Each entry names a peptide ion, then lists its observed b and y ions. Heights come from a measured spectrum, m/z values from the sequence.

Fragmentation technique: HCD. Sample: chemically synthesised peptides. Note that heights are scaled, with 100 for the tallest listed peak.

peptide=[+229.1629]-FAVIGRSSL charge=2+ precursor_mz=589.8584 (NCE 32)
377.239 : 67 "b1"
437.279 : 100 "b6^2"
448.276 : 33 "b2"
524.311 : 33 "b8^2"
547.344 : 67 "b3"
660.428 : 67 "b4"
802.478 : 67 "y8"

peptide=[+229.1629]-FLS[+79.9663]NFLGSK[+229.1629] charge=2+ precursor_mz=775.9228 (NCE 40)
376.276 : 46 "y1"
377.239 : 100 "b1"
463.308 : 26 "y2"
490.323 : 39 "b2"
520.329 : 77 "y3"
633.413 : 39 "y4"
780.482 : 16 "y5"
894.525 : 13 "y6"

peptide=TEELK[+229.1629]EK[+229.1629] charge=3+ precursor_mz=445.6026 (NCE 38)
231.098 : 44 "b2"
360.140 : 12 "b3"
376.276 : 28 "y1"
431.792 : 65 "y3^2"
488.334 : 54 "y4^2"
505.318 : 36 "y2"
552.855 : 100 "y5^2"
617.376 : 13 "y6^2"

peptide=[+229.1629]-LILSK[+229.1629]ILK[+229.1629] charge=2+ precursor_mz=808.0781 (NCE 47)
343.254 : 100 "b1"
376.276 : 42 "y1"
456.338 : 62 "b2"
489.360 : 23 "y2"
507.360 : 8 "b5^2"
569.422 : 29 "b3"
602.444 : 14 "y3"
656.454 : 15 "b4"
959.702 : 6 "y4"
1013.712 : 8 "b5"
1159.818 : 6 "y6"

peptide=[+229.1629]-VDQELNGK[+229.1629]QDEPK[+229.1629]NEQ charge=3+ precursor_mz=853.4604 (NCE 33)
329.239 : 24 "b1"
444.266 : 83 "b2"
572.324 : 14 "b3"
671.890 : 22 "b8^2"
701.367 : 34 "b4"
735.919 : 16 "b9^2"
747.420 : 7 "y4"
787.433 : 12 "y9^2"
793.433 : 100 "b10^2"
814.451 : 19 "b5"
815.944 : 91 "y10^2"
844.473 : 86 "y5"
857.954 : 43 "b11^2"
872.965 : 15 "y11^2"
928.494 : 19 "b6"
973.515 : 55 "y6"
985.515 : 9 "b7"
994.028 : 8 "y13^2"
1058.058 : 25 "y14^2"
1088.542 : 17 "y7"
1115.571 : 20 "y15^2"
1216.601 : 9 "y8"
1585.859 : 4 "b10"

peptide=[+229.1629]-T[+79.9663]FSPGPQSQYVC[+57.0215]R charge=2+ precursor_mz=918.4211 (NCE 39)
175.119 : 73 "y1"
335.150 : 35 "y2"
411.184 : 56 "b1"
434.218 : 20 "y3"
519.245 : 15 "y8^2"
547.756 : 5 "y9^2"
558.253 : 5 "b2"
596.282 : 48 "y10^2"
597.281 : 26 "y4"
639.798 : 4 "y11^2"
645.285 : 15 "b3"
713.333 : 2 "y12^2"
725.340 : 13 "y5"
742.337 : 2 "b4"
799.359 : 9 "b5"
812.372 : 27 "y6"
940.431 : 6 "y7"
1024.470 : 2 "b7"
1037.483 : 20 "y8"
1094.505 : 24 "y9"
1191.557 : 100 "y10"
1278.590 : 29 "y11"
1425.658 : 22 "y12"

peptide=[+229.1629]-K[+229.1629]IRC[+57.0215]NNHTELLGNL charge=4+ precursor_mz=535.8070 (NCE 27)
132.102 : 14 "y1"
246.145 : 6 "y2"
303.166 : 3 "y3"
461.268 : 3 "b7^3"
494.950 : 7 "b8^3"
537.964 : 99 "b9^3"
575.659 : 100 "b10^3"
613.354 : 25 "b11^3"
622.869 : 1 "b6^2"
632.361 : 34 "b12^3"
670.375 : 40 "b13^3"
691.398 : 4 "b7^2"
741.922 : 2 "b8^2"
806.443 : 5 "b9^2"
862.985 : 3 "b10^2"

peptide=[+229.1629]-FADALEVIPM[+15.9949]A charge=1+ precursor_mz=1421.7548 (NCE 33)
237.090 : 1 "y2"
334.143 : 12 "y3"
377.239 : 6 "b1"
447.227 : 1 "y4"
448.276 : 6 "b2"
563.303 : 33 "b3"
634.340 : 21 "b4"
747.424 : 26 "b5"
876.466 : 100 "b6"
975.535 : 99 "b7"
1088.619 : 46 "b8"

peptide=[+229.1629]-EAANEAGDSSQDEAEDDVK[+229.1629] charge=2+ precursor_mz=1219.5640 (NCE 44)
359.213 : 100 "b1"
376.276 : 68 "y1"
430.250 : 77 "b2"
475.344 : 78 "y2"
501.287 : 49 "b3"
590.371 : 28 "y3"
615.330 : 46 "b4"
705.398 : 14 "y4"
744.373 : 43 "b5"
815.410 : 18 "b6"
834.441 : 8 "y5"
872.431 : 9 "b7"
905.478 : 9 "y6"
969.424 : 3 "y16^2"
987.458 : 26 "b8"
1034.520 : 7 "y7"
1074.490 : 4 "b9"
1149.547 : 3 "y8"
1161.522 : 7 "b10"
1404.608 : 5 "b12"
1451.670 : 3 "y11"